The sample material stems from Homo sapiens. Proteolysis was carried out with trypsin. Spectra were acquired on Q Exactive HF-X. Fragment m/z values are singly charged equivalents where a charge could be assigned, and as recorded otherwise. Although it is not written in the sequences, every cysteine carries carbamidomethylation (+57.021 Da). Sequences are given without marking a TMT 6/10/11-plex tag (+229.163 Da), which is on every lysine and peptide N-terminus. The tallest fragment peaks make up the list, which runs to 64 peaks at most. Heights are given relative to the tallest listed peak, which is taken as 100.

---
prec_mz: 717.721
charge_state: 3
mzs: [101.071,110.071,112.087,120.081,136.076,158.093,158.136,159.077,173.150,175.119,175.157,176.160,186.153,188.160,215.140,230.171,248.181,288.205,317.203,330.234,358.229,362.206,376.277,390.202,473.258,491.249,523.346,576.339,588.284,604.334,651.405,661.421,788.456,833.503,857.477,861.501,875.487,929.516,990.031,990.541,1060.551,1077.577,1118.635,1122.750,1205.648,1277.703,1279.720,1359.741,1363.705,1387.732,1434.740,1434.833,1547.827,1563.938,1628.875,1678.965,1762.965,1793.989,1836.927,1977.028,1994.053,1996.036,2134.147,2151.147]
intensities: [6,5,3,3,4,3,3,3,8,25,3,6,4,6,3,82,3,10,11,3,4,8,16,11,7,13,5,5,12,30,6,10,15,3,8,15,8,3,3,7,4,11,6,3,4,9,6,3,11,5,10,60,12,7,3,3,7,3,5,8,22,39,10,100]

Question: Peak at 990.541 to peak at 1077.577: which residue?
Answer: The step is 87.036; serine (S) has residue mass 87.032 and matches it.

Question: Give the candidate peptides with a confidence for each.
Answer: {"CTLLASAQSEAEKER": "99%"}

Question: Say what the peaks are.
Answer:
Q immonium: 101.07
R-17 immonium: 112.09
y1-17: 158.09
y1: 175.12
cleaved tag: 230.17
a1: 362.21
b1: 390.20
b2: 491.25
a3: 576.34
b3: 604.33
y3: 661.42
b5: 788.46
b6-18: 857.48
y5: 861.50
b6: 875.49
y6: 990.54
y7-17: 1060.55
y7: 1077.58
y10: 1363.71
y11: 1434.74
y12: 1547.83
b14: 1977.03
p: 2151.15

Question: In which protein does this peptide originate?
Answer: U5 small nuclear ribonucleoprotein 200 kDa helicase (SNRNP200, O75643), residues 331 to 345.

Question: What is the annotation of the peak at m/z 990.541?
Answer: The peak at m/z 990.541 belongs to y6, i.e. the last 6 residues (EAEKER), charge 1+.

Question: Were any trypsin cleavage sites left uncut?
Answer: The count is 1, after K13.

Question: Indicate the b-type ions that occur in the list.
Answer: b1, b2, b3, b5, b6 and b14.